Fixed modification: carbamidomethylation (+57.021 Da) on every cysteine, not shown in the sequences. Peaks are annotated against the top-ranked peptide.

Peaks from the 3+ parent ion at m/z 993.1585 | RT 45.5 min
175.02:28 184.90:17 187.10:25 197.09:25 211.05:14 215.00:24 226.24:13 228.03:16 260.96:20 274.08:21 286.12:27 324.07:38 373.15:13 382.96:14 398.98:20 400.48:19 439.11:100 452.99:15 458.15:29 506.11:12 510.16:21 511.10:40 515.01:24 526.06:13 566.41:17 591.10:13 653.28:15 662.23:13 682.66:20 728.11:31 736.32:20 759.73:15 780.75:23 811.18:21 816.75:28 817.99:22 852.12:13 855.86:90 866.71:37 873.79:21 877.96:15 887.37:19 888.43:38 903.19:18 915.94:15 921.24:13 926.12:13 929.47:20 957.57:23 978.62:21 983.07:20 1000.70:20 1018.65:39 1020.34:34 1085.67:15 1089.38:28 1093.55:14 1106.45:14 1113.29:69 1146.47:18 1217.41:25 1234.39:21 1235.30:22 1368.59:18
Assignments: y1 +R = 175.02, y2 +V = 274.08, y4 +AI = 458.15, y8 = 887.37, y9 +M = 1018.65, y10 +A = 1089.38, b3 +[-17.0265]-QIV = 324.07, b4 +D = 439.11, b5 +A = 510.16, b7 +PE = 736.32, b10 +GNI = 1020.34, a2 = 197.09
Top hit: [-17.0265]-QIVDAPEGNIELFGMQYAMACVVAIVR (99%)
Monoisotopic mass: 2976.4548 Da
Mass error: -0.4 ppm
Intensity explained: 26%
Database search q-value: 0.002
Neutral mass: 2976.454 Da
Order taken from the database: Q1-V3, P6-E7, G8-I10, E11-Y17, A20-V23, A24-I25

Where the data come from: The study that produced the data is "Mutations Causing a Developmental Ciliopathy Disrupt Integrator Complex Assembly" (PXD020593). The study covers Drosophila melanogaster and Homo sapiens. Sample details: strain: S2. Peptides were produced with trypsin as the protease. The instrument in this experiment was Orbitrap Fusion. Fragment tolerance: 0.5 m/z.